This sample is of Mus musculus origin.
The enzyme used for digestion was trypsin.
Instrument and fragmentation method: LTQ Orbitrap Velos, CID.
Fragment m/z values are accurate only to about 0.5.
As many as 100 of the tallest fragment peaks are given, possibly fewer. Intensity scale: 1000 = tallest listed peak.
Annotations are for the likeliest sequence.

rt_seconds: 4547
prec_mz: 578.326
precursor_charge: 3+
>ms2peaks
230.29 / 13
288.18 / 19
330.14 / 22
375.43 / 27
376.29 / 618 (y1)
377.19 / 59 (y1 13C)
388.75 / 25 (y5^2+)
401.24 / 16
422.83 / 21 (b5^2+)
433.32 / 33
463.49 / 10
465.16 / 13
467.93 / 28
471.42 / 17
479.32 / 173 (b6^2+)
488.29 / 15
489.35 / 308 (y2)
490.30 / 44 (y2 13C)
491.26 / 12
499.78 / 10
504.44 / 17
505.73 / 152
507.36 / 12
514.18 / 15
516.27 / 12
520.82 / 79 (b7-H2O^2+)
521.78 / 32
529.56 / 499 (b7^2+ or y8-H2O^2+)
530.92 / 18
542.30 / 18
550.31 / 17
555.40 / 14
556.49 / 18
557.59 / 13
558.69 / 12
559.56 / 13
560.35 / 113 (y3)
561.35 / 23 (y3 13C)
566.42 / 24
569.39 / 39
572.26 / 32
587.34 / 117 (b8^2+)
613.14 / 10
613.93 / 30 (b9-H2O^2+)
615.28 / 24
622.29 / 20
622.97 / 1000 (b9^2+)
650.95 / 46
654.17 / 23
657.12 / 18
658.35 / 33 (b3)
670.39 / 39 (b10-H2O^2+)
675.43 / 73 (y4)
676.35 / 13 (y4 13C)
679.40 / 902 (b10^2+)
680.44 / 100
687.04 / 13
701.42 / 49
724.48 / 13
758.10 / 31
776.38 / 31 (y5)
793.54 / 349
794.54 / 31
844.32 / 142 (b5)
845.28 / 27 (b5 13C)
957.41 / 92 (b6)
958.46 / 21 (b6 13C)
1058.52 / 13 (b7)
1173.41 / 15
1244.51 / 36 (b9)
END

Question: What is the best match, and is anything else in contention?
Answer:
#1 [TMT6plex]-C[Nethylmaleimide]TVGEITDALK[TMT6plex]	0.99

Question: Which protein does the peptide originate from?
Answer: Methylmalonyl-CoA mutase, mitochondrial (Mmut, P16332), residues 558 to 568.